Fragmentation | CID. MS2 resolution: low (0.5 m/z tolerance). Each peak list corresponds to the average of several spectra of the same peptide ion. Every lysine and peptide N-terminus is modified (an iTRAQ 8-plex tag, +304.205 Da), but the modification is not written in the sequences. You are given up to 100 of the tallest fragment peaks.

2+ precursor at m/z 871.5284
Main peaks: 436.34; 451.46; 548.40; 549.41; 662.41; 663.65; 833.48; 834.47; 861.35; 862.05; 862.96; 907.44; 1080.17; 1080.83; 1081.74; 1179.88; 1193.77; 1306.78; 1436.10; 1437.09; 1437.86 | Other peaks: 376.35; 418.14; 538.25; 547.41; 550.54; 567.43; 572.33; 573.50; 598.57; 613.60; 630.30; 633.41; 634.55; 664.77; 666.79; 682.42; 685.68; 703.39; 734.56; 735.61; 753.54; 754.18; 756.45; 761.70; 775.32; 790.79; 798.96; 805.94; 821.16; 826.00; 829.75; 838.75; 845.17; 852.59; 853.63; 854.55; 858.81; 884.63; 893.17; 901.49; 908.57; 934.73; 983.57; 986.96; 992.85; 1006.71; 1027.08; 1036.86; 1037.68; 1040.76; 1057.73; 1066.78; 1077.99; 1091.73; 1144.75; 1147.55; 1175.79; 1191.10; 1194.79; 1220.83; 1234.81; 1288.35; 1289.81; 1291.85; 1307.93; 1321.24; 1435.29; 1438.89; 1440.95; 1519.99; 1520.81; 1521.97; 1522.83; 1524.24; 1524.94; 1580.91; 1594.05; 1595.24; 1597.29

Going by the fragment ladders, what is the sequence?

Since the precursor at m/z 871.5284 has charge 2+, its neutral mass is 1741.042 Da.

y ions in order from the C-terminus, measured from water plus a proton (19.018):
y1 451.46: +432.44 = K(+304.21)
y2 598.57: +147.11 = F
y4 756.45: +157.88 = a gap (could be A + S, or G + T, in either order)
y(n) 884.63: +128.18 = a gap (could be Q, or A + G, in either order)
y(n) 983.57: +98.94 = V
y(n) 1080.83: +97.26 = P
y(n) 1193.77: +112.94 = L/I
y(n) 1306.78: +113.01 = L/I
Last y ion to MH+: 435.27 = M with the terminal +304.21

b-ion series, N-terminus onward, starting at 1.007 (a proton):
b1 436.34: +435.33 = M with the terminal +304.21
b3 662.41: +226.07 = a gap (could be E + P, or L/I + L/I, in either order)
b(n) 1057.73: +395.32 = residues left unassigned
b(n) 1144.75: +87.02 = S
b(n) 1291.85: +147.10 = F
Subtracting water and the last b ion from MH+: 432.19 = K(+304.21)

From b 1057.73, y 756.45 and the neutral mass: 71.12 = A

Result: MLLPV[128.18]ASFK, incomplete where a mass is shown. L stands for leucine or isoleucine, which have the same mass.

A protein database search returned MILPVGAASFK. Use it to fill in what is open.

128.18 Da is GA, whose residues add up to 128.059.
Whole peptide: calculated 1741.042 Da, measured 1741.042.

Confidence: confident
Peaks accounted for:
436.34  b1
451.46  y1
598.57  y2
662.41  b3
756.45  y4
884.63  y6
983.57  y7
1057.73  b8
1080.83  y8
1081.74  y8+i
1144.75  b9
1175.79  y9-H2O
1193.77  y9
1194.79  y9+i
1289.81  y10-NH3
1291.85  b10
1306.78  y10
1307.93  y10+i